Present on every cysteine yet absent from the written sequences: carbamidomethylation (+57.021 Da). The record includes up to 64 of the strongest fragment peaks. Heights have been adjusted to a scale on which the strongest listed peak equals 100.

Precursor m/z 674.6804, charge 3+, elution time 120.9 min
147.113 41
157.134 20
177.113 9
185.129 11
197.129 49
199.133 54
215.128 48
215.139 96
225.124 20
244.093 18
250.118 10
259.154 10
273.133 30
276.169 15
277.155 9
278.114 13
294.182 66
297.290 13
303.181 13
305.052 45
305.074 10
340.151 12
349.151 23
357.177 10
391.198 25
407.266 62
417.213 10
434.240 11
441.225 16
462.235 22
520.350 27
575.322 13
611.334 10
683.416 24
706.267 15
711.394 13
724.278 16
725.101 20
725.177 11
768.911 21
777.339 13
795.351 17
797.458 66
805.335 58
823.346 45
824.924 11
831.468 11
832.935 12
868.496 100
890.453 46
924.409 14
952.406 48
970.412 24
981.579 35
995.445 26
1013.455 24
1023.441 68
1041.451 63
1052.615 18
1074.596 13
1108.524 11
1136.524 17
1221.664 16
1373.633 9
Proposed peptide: ELDQDTVFALANYILFK with a sodium ion in place of a proton (+21.982 Da) (unlocalised)
Certainty: 0.90
Observed mass: 2021.019 Da
Assignments:
147.113 41 y1
157.134 20 internal AL-CO
177.113 9 unknown
185.129 11 internal AL
197.129 49 unknown
199.133 54 unknown
215.128 48 unknown
215.139 96 a2
225.124 20 b2-H2O
244.093 18 internal DQ
250.118 10 internal NY-CO
259.154 10 unknown
273.133 30 unknown
276.169 15 y2-H2O
277.155 9 y2-NH3
278.114 13 internal NY
294.182 66 y2
297.290 13 unknown
303.181 13 unknown
305.052 45 unknown
305.074 10 unknown
340.151 12 b3-H2O
349.151 23 internal ANY
357.177 10 internal LDQ
391.198 25 internal NYI
407.266 62 y3
417.213 10 unknown
434.240 11 unknown
441.225 16 unknown
462.235 22 internal LANY
520.350 27 y4
575.322 13 unknown
611.334 10 unknown
683.416 24 y5
706.267 15 b6-H2O
711.394 13 unknown
724.278 16 b6
725.101 20 unknown
725.177 11 unknown
768.911 21 y13²⁺
777.339 13 unknown
795.351 17 a7
797.458 66 y6
805.335 58 b7-H2O
823.346 45 b7
824.924 11 unknown
831.468 11 unknown
832.935 12 y14²⁺
868.496 100 y7
890.453 46 y15²⁺
924.409 14 unknown
952.406 48 b8-H2O
970.412 24 b8
981.579 35 y8
995.445 26 unknown
1013.455 24 a9
1023.441 68 b9-H2O
1041.451 63 b9
1052.615 18 y9
1074.596 13 unknown
1108.524 11 unknown
1136.524 17 b10-H2O
1221.664 16 unknown
1373.633 9 unknown

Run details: The sample was prepared from Mus musculus. Experimental condition: material: cerebrospinal fluid. The proteins underwent trypsin digestion. The peptide ions were fragmented by HCD; the mass spectrometer was Q Exactive HF.